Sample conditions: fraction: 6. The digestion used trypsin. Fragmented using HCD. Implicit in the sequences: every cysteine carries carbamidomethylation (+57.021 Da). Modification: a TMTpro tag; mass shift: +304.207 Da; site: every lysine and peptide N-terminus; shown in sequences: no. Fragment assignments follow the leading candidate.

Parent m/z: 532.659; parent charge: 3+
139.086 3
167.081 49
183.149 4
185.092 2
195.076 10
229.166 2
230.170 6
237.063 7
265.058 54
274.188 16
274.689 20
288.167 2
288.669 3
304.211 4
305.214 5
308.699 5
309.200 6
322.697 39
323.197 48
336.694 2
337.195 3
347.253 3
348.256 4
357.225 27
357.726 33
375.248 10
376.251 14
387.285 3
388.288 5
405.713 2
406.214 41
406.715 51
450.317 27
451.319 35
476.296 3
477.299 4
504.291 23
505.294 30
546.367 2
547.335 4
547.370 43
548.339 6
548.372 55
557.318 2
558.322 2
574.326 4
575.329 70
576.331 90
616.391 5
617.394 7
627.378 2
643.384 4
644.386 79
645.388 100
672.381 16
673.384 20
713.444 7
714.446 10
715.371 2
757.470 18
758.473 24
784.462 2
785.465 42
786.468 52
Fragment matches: 451.319 y1 +K, 548.372 y2 +P, 274.689 y2++, 715.371 y3 +S[Phospho], 406.715 y4++ +P, 617.394 y3-H3PO4, 309.200 y3-H3PO4++, 714.446 y4-H3PO4, 357.726 y4-H3PO4++, 305.214 whole tag
First choice: LPRLPS[Phospho]PK
P(correct): 0.90
Elemental formula: C58[13C]14H125N14[15N]4O19P | Monoisotopic mass: 1594.9457 Da | Intensity explained: 18% | Bonds covered: 4 of 7 | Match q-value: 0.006 | Precursor neutral mass: 1594.955 Da | Order not shown by the fragments: L1-L4